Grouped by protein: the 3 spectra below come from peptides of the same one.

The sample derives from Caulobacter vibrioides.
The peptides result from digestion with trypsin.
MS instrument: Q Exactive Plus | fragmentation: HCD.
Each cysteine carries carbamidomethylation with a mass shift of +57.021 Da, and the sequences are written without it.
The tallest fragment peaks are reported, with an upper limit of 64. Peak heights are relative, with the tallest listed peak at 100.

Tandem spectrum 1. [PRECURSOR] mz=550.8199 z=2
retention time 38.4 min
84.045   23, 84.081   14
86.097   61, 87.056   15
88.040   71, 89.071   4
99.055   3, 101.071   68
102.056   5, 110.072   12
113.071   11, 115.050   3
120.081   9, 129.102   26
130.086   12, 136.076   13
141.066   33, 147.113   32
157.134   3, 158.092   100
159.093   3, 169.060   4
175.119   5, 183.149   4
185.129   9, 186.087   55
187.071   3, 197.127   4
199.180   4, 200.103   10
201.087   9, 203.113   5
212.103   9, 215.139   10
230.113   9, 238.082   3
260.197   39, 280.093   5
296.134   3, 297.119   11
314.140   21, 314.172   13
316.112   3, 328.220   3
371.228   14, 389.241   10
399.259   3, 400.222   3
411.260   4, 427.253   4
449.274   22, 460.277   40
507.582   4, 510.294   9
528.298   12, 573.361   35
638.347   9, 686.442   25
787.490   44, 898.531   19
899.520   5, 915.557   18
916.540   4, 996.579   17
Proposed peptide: NAQTLIAEIK
How sure: secure, 99%
Fragment matches:
- imm. E-H2O, 84.045
- imm. K-NH3, 84.081
- imm. L/I, 86.097
- a1, 87.056
- imm. Q, 101.071
- imm. E, 102.056
- y1-H2O, 129.102
- y1-NH3, 130.086
- y1, 147.113
- int(IA-CO), 157.134
- a2, 158.092
- b2-NH3, 169.060
- int(IA), 185.129
- b2, 186.087
- int(TL-H2O), 197.127
- int(AQ), 200.103
- int(AE), 201.087
- int(QT-H2O), 212.103
- int(TL), 215.139
- int(QT), 230.113
- y2, 260.197
- b3-H2O, 296.134
- b3-NH3, 297.119
- int(IAE), 314.172
- int(TLI), 328.220
- y3-H2O, 371.228
- y3, 389.241
- int(TLIA), 399.259
- int(LIAE), 427.253
- y8-H2O++, 449.274
- y4, 460.277
- y5, 573.361
- y6, 686.442
- y7, 787.490
- y8-NH3, 898.531
- y8, 915.557

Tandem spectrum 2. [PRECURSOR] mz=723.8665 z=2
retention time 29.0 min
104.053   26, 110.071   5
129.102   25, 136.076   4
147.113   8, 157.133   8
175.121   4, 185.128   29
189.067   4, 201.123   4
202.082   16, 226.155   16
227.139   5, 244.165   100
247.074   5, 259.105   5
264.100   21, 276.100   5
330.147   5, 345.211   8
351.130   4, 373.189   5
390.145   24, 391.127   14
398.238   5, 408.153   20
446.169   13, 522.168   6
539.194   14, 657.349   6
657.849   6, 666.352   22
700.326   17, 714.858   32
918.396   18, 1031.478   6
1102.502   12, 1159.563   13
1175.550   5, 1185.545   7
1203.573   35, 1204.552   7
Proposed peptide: DLRAEDSMLATPK
How sure: secure, 99%
Fragment matches:
- imm. M, 104.053
- y1-H2O, 129.102
- y1, 147.113
- int(LA-CO), 157.133
- int(LA), 185.128
- a2, 201.123
- y2-H2O, 226.155
- y2-NH3, 227.139
- y2, 244.165
- y3, 345.211
- y4-H2O, 398.238
- y12-H2O++, 657.349
- y12-H2O++ M+1, 657.849
- y12++, 666.352
- b6, 700.326
- precursor-H2O++, 714.858
- b8, 918.396
- b9, 1031.478
- b11-H2O, 1185.545
- b11, 1203.573

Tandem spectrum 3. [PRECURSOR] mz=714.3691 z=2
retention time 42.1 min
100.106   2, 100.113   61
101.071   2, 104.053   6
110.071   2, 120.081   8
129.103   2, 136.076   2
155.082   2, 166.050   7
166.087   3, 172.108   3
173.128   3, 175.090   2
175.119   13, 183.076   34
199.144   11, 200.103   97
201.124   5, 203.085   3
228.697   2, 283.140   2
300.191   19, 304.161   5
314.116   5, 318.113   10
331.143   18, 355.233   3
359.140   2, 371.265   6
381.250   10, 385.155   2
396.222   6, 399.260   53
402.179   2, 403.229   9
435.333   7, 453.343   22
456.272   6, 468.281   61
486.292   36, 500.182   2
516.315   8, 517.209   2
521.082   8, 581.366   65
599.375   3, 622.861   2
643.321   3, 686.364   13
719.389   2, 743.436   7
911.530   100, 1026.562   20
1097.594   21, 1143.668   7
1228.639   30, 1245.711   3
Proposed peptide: AQMADPANLIVER
How sure: secure, 99%
Fragment matches:
- imm. Q, 101.071
- imm. M, 104.053
- a2, 172.108
- int(MA-CO), 175.090
- y1, 175.119
- b2-NH3, 183.076
- b2, 200.103
- int(MA), 203.085
- int(PAN), 283.140
- y2, 304.161
- b3-NH3, 314.116
- int(MAD), 318.113
- b3, 331.143
- b4-NH3, 385.155
- int(PANL), 396.222
- b4, 402.179
- y3, 403.229
- y8++, 456.272
- b5-NH3, 500.182
- y4, 516.315
- b5, 517.209
- y6, 743.436
- y8, 911.530
- y9, 1026.562
- y10, 1097.594
- y11, 1228.639

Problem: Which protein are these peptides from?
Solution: beta-glucosidase (CCNA_01162, A0A0H3C5R6).

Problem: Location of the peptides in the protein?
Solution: NAQTLIAEIK (81-90), DLRAEDSMLATPK (213-225), AQMADPANLIVER (464-476).

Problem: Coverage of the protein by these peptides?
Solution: Together they cover 36 out of 767 residues (5%).